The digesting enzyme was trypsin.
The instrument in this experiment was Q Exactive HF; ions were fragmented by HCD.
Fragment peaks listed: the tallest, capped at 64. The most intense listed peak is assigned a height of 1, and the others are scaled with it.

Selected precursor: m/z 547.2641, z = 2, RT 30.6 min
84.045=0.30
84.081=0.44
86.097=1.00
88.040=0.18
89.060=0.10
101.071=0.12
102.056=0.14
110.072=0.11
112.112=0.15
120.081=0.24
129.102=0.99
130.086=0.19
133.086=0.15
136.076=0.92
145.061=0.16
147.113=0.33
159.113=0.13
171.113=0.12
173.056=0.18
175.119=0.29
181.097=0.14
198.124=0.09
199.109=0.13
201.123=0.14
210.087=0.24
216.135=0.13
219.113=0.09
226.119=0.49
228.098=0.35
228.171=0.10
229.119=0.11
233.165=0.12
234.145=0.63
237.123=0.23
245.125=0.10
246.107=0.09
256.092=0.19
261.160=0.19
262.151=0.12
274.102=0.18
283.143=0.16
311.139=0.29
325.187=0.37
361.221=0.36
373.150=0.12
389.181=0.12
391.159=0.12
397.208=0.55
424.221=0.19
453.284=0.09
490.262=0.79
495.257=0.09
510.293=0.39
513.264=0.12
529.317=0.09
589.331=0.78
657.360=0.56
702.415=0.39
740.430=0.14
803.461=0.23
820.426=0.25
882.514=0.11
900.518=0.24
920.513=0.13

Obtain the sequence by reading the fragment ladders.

With a charge of 2+, the precursor at m/z 547.2641 amounts to 1092.514 Da as a neutral molecule.

Start at 19.018 (water plus a proton) and follow the y series from the C-terminus:
y1 147.113: +128.095 = K
y2 234.145: +87.032 = S
y3 397.208: +163.063 = Y
y4 510.293: +113.085 = L/I
y5 657.360: +147.067 = F
y6 820.426: +163.066 = Y
Subtract the last y ion from the whole peptide (MH+): 273.09 = a gap that may be C(+57.02) + L/I, or S + W (this step gives no order)

The b series is read from the N-terminus and starts from a proton (1.007):
b2 173.056: +172.049 = a gap that may be D + G (this step gives no order)
b3 274.102: +101.046 = T

What the steps support is [172.049 Da]TYFLYSK; they leave the rest open. Leu and Ile weigh the same, so both are written L.

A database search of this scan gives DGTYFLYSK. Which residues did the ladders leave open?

172.049 Da is DG, whose residues add up to 172.048.
The whole peptide comes to 1092.513 Da, against 1092.514 measured.

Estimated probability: 99%
What each peak is: 84.081 immonium K-NH3 | 86.097 immonium L/I | 88.040 a1 | 120.081 immonium F | 129.102 y1-H2O | 130.086 y1-NH3 | 136.076 immonium Y | 145.061 a2 | 147.113 y1 | 173.056 b2 | 216.135 y2-H2O | 234.145 y2 | 246.107 a3 | 256.092 b3-H2O | 274.102 b3 | 397.208 y3 | 424.221 internal YFL | 510.293 y4 | 657.360 y5 | 820.426 y6